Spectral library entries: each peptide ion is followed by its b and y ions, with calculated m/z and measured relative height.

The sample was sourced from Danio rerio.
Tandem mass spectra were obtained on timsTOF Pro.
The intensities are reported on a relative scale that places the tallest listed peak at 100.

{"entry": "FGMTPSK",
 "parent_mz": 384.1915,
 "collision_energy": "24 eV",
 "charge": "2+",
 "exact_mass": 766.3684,
 "MZ": [331.198, 620.307, 432.245, 234.145, 563.286, 437.185, 205.097, 336.138],
 "int": [100, 78, 55, 16, 11, 11, 9, 2],
 "assignment": ["y3", "y6", "y4", "y2", "y5", "b4", "b2", "b3"]}

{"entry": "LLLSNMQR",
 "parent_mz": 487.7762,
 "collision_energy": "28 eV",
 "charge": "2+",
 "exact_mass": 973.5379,
 "MZ": [434.218, 635.293, 548.261, 303.178, 227.175, 340.259, 427.292, 861.461, 748.377],
 "int": [100, 99, 72, 49, 36, 28, 21, 16, 9],
 "assignment": ["y3", "y5", "y4", "y2", "b2", "b3", "b4", "y7", "y6"]}

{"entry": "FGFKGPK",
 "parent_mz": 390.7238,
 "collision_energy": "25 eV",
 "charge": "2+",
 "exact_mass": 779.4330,
 "MZ": [301.187, 429.282, 480.261, 537.282, 633.372, 576.350, 244.166, 634.335],
 "int": [100, 67, 58, 49, 48, 46, 34, 19],
 "assignment": ["y3", "y4", "b4", "b5", "y6", "y5", "y2", "b6"]}

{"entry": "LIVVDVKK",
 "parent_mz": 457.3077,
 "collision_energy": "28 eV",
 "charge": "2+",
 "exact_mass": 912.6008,
 "MZ": [588.372, 687.440, 489.303, 275.208, 227.175, 374.276, 326.244, 800.524, 540.339],
 "int": [100, 90, 34, 32, 30, 26, 19, 14, 4],
 "assignment": ["y5", "y6", "y4", "y2", "b2", "y3", "b3", "y7", "b5"]}